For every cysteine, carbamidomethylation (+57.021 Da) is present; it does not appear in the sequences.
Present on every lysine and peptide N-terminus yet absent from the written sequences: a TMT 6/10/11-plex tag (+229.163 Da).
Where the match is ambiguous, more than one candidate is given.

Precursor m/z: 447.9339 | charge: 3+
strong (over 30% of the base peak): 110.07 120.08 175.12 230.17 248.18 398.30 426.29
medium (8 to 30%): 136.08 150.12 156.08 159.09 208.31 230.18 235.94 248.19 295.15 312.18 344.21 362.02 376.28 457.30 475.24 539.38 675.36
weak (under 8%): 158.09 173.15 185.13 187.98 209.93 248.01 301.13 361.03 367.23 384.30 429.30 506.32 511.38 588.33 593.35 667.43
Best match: PVLQSLYHR
Confidence in the match: 99%
Also possible: none
Modifications: only the fixed ones
Calculated mass: 1340.7768 Da
Matched intensity: 60%
Bond coverage: 7 of 8
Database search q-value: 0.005
Observed mass: 1340.780 Da
Order not shown by the fragments: P1-V2
Explained peaks:
| m/z | ion |
|---|---|
| 110.07 | imm H |
| 136.08 | imm Y |
| 158.09 | y1-NH3 |
| 175.12 | y1 |
| 230.17 | cleaved tag |
| 295.15 | y2-NH3 |
| 301.13 | internal YH |
| 312.18 | y2 |
| 398.30 | a2 |
| 426.29 | b2 |
| 475.24 | y3 |
| 511.38 | a3 |
| 539.38 | b3 |
| 588.33 | y4 |
| 667.43 | b4 |
| 675.36 | y5 |

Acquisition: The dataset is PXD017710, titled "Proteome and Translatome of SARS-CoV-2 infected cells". Origin (species): Homo sapiens. Peptides were generated by digestion with trypsin. Recorded with HCD fragmentation (instrument: Q Exactive HF).